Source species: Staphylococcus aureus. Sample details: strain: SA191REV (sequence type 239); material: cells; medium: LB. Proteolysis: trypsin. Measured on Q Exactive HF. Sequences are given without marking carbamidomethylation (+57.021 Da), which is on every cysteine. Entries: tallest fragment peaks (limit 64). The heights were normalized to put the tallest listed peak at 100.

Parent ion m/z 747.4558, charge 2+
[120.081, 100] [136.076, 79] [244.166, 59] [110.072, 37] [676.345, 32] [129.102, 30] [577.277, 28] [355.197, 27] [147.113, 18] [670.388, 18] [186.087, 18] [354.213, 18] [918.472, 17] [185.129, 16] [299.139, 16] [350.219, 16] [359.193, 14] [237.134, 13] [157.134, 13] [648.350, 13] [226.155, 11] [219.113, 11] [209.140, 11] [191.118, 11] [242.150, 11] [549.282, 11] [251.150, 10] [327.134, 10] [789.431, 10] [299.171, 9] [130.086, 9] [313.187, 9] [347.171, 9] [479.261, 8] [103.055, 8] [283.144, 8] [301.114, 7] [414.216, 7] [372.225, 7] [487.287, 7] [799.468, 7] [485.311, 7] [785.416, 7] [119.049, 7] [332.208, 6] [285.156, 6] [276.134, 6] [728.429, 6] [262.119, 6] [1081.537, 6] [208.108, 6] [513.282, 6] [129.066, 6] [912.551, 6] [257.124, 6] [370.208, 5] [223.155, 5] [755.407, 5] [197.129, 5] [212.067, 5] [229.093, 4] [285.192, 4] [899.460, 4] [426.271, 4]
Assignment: ALVGQLLAGAIKPDK
Posterior probability: 85%
Close rivals: ALVGQLLAGAIKDPK - 5%
Two adjacent residues could be the other way round.
Modifications: none
Mass error: -0.4 ppm
Explained intensity: 14%
Bond coverage: 7 of 14
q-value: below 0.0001
Annotated peaks, taking the likeliest candidate:
* 147.113 = y1
* 359.193 = y3
* 487.287 = y4
* 728.429 = y7
* 799.468 = y8
* 912.551 = y9
* 185.129 = b2
* 129.102 = y1-H2O
* 130.086 = y1-NH3
* 157.134 = a2